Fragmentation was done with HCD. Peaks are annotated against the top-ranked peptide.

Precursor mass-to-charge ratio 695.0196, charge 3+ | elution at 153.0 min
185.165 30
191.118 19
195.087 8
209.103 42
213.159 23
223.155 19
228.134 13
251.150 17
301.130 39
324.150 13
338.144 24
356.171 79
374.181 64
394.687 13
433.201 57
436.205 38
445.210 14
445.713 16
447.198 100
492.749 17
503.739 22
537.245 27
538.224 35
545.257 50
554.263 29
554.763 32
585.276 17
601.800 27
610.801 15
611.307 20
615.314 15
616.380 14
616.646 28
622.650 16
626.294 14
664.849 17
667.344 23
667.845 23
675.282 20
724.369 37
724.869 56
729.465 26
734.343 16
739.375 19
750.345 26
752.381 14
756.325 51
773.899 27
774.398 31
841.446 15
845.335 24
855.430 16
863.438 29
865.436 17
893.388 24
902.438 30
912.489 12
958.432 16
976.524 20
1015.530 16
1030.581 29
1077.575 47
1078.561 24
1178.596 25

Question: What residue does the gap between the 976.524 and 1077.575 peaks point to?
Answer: Observed difference: 101.051. Matching residue: threonine (T). Residue mass: 101.048.

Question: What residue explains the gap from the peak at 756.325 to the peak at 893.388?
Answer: The match is histidine (H): gap 137.063, residue mass 137.059.

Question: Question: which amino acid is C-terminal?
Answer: F (phenylalanine).

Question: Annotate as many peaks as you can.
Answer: 374.181 y3; 537.245 y4; 863.438 y7; 976.524 y8; 1077.575 y9; 356.171 b3; 756.325 b7; 893.388 b8; 447.198 b8 2+; 503.739 b9 2+; 554.263 b10 2+; 610.801 b11 2+; 667.344 b12 2+; 724.369 b13 2+; 773.899 b14 2+; 855.430 b15 2+; 545.257 b10-H2O 2+; 601.800 b11-H2O 2+; 191.118 a2; 209.103 int. AH; 223.155 int. HI-CO; 228.134 int. LN; 251.150 int. HI; 301.130 int. YH; 554.763 b10 2+ iso1; 611.307 b11 2+ iso1; 667.845 b12 2+ iso1; 724.869 b13 2+ iso1; 774.398 b14 2+ iso1

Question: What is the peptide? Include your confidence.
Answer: FAHIDGDHLTLLNVYHAF (high, 99%)